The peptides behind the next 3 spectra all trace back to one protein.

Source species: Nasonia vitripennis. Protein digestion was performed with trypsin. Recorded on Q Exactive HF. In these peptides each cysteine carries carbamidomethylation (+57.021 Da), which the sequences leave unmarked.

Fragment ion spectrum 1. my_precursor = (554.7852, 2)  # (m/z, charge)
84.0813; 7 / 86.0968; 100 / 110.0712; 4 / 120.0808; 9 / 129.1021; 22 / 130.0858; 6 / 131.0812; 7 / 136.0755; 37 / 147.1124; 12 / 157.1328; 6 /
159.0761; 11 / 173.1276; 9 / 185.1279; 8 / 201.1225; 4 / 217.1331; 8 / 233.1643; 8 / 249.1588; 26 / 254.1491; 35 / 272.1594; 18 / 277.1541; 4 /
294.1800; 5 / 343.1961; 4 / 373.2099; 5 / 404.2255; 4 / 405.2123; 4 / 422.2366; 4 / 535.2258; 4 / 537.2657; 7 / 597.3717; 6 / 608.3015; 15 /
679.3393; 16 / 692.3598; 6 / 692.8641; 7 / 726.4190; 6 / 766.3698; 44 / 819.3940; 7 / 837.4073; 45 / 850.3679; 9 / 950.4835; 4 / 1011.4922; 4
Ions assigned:
147.1124,y1 +K
294.1800,y2 +F
422.2366,y3 +Q
537.2657,y4 +D
608.3015,y5 +A
679.3393,y6 +A
766.3698,y7 +S
837.4073,y8 +A
950.4835,y9 +I
159.0761,b2 +AS
272.1594,b3 +I
343.1961,b4 +A
129.1021,y1-H2O
130.0858,y1-NH3
277.1541,y2-NH3
404.2255,y3-H2O
405.2123,y3-NH3
819.3940,y8-H2O
254.1491,b3-H2O
131.0812,a2
157.1328,IA-CO internal
173.1276,SI-CO internal
185.1279,IA internal
201.1225,SI internal
84.0813,imm(K-NH3)
86.0968,imm(L/I)
120.0808,imm(F)
Top hit: ASIASAADQFK
How sure: very high, 99%
Next best: none found

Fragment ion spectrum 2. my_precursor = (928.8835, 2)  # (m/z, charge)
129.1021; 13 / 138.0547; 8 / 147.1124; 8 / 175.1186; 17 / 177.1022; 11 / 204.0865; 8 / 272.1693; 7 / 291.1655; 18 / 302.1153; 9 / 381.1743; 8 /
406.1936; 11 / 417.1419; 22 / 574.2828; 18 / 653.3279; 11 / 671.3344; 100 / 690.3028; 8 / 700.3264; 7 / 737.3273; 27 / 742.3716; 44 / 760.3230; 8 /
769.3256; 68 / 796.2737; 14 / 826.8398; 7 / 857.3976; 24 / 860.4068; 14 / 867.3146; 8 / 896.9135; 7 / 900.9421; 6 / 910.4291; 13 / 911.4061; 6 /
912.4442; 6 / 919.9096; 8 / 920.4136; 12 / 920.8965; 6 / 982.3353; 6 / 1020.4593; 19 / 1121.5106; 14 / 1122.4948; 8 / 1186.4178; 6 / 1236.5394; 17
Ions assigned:
147.1124,y1 +K
291.1655,y3 +GS
406.1936,y4 +D
574.2828,y6 +PA
671.3344,y7 +P
742.3716,y8 +A
857.3976,y9 +D
1020.4593,y10 +Y
1121.5106,y11 +T
1236.5394,y12 +D
769.3256,y15²⁺ +PGM[Oxidation]
826.8398,y16²⁺ +D
129.1021,y1-H2O
653.3279,y7-H2O
737.3273,y15-CH4SO²⁺
760.3230,y15-H2O²⁺
302.1153,b3-H2O
177.1022,a2
381.1743,DAPP internal
417.1419,DPGM[Oxidation] internal
Top hit: GFDPGM[Oxidation]DTYDAPPADGSK
How sure: very high, 99%
Next best: none found

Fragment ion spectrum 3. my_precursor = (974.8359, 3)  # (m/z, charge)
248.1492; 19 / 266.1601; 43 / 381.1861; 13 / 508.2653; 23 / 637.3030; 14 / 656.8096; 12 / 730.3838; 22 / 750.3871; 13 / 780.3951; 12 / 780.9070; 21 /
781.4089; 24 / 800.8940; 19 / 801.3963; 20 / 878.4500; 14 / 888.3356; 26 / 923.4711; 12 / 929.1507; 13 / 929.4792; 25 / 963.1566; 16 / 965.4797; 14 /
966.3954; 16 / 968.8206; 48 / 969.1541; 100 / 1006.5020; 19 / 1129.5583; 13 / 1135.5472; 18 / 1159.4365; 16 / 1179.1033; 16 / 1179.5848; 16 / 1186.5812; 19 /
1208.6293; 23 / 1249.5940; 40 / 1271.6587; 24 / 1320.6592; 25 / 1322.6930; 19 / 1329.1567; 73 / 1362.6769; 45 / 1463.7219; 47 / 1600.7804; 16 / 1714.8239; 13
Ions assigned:
508.2653,y3 +WFR
637.3030,y4 +E
750.3871,y5 +I
878.4500,y6 +Q
1006.5020,y7 +Q
1135.5472,y8 +E
1249.5940,y9 +N
1362.6769,y10 +L
1463.7219,y11 +T
1600.7804,y12 +H
800.8940,y12²⁺
1714.8239,y13 +N
1129.5583,y18²⁺
1179.1033,y19²⁺ +V
1271.6587,y21²⁺ +GK
1329.1567,y22²⁺ +D
266.1601,b2 +HK
381.1861,b3 +D
780.3951,b7
1322.6930,b12
730.3838,b13²⁺ +H
780.9070,b14²⁺ +T
1320.6592,y22-NH3²⁺
248.1492,b2-H2O
968.8206,p-H2O³⁺
969.1541,p-NH3³⁺
781.4089,b14²⁺ isotope
801.3963,y12²⁺ isotope
Top hit: HKDGKVDTITLNHTLNEQQIEWFR
How sure: very high, 99%
Next best: none found

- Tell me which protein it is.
  Aconitate hydratase, mitochondrial (A0A7M7IW42).

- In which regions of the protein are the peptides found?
  ASIASAADQFK (318-328), GFDPGMDTYDAPPADGSK (542-559), HKDGKVDTITLNHTLNEQQIEWFR (750-773).

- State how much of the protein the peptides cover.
  7% of the sequence (53 out of 788 residues).